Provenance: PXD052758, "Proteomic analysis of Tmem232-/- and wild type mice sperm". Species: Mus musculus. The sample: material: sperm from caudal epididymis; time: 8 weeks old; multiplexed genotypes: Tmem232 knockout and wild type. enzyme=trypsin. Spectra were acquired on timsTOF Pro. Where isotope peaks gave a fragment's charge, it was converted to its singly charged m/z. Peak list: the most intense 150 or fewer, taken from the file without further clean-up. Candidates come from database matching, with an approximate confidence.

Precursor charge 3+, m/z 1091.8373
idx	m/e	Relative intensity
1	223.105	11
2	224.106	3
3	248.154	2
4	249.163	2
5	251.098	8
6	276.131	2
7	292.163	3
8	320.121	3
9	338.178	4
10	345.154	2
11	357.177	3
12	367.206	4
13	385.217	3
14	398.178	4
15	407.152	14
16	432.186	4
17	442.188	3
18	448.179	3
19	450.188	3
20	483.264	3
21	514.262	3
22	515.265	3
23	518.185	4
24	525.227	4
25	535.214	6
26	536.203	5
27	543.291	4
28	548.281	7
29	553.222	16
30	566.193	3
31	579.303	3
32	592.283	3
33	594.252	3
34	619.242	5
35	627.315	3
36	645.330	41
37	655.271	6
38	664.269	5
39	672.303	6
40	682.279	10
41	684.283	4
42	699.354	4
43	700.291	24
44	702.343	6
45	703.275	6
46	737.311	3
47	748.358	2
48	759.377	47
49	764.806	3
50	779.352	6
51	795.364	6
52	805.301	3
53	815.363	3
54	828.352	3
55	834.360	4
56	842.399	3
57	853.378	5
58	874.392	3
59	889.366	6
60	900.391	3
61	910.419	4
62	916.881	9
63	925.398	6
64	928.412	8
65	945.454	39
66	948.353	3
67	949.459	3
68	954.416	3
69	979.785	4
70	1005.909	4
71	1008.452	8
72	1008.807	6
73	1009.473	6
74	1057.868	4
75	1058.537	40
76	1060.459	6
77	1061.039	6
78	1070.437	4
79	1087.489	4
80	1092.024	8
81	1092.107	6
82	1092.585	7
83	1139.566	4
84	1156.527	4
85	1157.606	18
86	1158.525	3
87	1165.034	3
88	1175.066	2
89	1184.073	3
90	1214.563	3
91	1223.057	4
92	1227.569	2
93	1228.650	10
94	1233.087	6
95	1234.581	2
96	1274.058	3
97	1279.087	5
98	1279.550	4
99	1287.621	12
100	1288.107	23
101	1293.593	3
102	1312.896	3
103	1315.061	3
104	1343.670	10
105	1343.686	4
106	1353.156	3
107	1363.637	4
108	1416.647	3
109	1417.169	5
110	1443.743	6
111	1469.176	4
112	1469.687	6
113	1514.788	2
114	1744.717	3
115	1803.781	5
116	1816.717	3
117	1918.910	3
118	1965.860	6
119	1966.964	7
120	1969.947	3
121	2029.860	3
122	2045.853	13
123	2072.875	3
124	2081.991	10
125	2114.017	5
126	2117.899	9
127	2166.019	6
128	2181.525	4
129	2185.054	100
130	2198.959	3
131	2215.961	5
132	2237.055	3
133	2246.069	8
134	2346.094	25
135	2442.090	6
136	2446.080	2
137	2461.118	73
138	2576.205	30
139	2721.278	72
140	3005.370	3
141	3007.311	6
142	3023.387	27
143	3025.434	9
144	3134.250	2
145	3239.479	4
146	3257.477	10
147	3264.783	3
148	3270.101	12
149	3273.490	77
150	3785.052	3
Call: SYSSQFLDTYDAHNMAVDAVLWNPYHTK
How sure: confident, 99%
Theoretical neutral mass: 3272.4873 Da; Precursor mass error: +0.8 ppm; Intensity explained: 54%; Bond coverage: 16 of 27; Source protein: Dynein axonemal intermediate chain 1 (Dnai1, Q8C0M8); Position in protein: 528-555; Organism: Mus musculus; Measured neutral mass: 3272.490 Da
Annotation:
223.105	a2
224.106	a2 isotope
251.098	b2
320.121	b3-H2O
357.177	int. AVDA
367.206	y3-H2O
385.217	y3
398.178	int. WNP
407.152	b4-H2O
525.227	a5
535.214	b5-H2O
536.203	b5-NH3
548.281	y4
553.222	b5
579.303	y9 2+
627.315	y5-H2O
645.330	y5
682.279	b6-H2O
700.291	b6
759.377	y6
795.364	b7-H2O
928.412	b8
945.454	y7
1058.537	y8
1156.527	b21-NH3 2+
1157.606	y9
1165.034	b21 2+
1228.650	y10
1279.087	y22-NH3 2+
1287.621	y22 2+
1343.670	y11
1416.647	y24-NH3 2+
1966.964	y17
2045.853	b18
2081.991	y18
2198.959	b20-NH3
2215.961	b20
2346.094	y20
2461.118	y21
2721.278	y23
3005.370	y26-H2O
3023.387	y26
3273.490	p